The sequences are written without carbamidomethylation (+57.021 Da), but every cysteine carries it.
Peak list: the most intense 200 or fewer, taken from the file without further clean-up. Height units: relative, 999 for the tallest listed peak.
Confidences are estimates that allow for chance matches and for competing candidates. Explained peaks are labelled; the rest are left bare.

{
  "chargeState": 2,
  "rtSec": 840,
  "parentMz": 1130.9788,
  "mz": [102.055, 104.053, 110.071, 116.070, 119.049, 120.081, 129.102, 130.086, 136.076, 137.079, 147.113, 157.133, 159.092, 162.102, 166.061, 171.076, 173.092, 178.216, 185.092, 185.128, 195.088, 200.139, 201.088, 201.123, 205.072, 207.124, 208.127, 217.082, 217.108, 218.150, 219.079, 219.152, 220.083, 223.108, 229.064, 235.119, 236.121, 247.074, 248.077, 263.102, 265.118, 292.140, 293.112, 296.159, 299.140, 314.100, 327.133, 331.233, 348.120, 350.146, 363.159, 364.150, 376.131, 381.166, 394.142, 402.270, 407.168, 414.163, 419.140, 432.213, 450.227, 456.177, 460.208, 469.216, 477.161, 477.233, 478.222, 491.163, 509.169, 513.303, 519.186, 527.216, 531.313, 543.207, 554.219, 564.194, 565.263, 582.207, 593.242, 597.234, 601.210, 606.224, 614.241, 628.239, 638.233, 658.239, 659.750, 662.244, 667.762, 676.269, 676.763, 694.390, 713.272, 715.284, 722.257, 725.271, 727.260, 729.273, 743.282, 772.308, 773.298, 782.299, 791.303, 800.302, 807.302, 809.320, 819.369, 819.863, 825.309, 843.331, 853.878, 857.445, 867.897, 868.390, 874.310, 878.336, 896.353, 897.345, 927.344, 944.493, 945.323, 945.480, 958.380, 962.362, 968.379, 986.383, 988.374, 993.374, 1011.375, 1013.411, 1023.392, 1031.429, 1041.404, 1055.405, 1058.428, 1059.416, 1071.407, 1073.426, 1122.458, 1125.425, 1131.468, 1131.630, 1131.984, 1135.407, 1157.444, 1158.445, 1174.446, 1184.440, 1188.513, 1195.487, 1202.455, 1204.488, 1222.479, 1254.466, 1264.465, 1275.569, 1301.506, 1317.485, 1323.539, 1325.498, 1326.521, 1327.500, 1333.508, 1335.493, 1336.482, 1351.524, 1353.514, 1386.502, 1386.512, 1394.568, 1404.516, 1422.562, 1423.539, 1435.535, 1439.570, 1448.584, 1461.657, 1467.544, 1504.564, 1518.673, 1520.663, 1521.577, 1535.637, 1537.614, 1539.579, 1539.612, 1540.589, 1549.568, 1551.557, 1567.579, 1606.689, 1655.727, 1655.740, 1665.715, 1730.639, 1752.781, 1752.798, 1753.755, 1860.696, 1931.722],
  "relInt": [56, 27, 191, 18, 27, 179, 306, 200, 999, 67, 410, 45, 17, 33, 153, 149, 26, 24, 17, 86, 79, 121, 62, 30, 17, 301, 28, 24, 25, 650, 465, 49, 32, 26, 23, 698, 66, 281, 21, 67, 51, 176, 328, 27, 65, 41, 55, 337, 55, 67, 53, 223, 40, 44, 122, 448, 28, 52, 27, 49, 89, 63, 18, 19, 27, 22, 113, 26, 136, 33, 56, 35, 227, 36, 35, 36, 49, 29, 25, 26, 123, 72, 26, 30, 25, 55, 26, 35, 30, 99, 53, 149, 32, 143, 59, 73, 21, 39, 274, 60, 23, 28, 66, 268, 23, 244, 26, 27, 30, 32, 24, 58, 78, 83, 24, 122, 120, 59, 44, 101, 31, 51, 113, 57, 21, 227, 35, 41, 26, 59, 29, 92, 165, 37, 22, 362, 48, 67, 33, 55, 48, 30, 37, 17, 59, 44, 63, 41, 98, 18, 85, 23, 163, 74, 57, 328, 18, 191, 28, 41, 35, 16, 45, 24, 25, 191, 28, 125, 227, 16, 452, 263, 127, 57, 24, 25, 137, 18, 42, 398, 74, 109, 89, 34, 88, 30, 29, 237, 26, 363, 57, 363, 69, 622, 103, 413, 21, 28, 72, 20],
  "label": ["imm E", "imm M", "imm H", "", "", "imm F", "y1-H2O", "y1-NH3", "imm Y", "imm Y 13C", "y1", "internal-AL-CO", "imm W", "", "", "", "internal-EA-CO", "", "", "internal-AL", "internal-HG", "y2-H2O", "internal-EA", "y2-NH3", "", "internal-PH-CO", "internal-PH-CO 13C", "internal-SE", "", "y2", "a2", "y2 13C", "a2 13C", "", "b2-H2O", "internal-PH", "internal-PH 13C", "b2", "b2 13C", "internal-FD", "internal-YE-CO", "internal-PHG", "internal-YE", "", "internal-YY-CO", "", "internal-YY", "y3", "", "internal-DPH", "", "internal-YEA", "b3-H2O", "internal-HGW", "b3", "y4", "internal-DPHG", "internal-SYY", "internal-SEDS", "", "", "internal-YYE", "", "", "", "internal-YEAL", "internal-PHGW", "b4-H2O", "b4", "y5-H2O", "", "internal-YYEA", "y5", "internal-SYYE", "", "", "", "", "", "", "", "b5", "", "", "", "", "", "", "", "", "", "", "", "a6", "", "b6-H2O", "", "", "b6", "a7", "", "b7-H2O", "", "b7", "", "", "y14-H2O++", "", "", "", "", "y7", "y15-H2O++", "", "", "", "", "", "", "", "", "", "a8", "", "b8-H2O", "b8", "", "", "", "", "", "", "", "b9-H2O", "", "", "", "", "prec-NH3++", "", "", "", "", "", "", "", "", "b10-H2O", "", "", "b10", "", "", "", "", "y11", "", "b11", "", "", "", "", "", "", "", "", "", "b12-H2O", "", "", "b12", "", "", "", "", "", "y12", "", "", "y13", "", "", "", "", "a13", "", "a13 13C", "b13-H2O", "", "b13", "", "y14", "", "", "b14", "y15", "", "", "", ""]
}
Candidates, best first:
#1 DMFDPHGWSEDSYYEALAK - 99%
Modifications: none; Chemical formula: C102H137N23O34S; Calculated mass: 2259.9419 Da; Explained intensity: 64%; Precursor neutral mass: 2259.943 Da; Residues the ladder does not order: D1-M2, S9-E10

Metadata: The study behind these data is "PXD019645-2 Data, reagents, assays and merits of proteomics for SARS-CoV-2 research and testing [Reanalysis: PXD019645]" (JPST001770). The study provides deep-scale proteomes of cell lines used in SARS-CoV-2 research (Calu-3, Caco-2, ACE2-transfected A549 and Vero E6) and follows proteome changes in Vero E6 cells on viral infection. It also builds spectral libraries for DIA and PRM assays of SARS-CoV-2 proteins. The peptides come from proteins digested with trypsin. MS used: Orbitrap Fusion Lumos.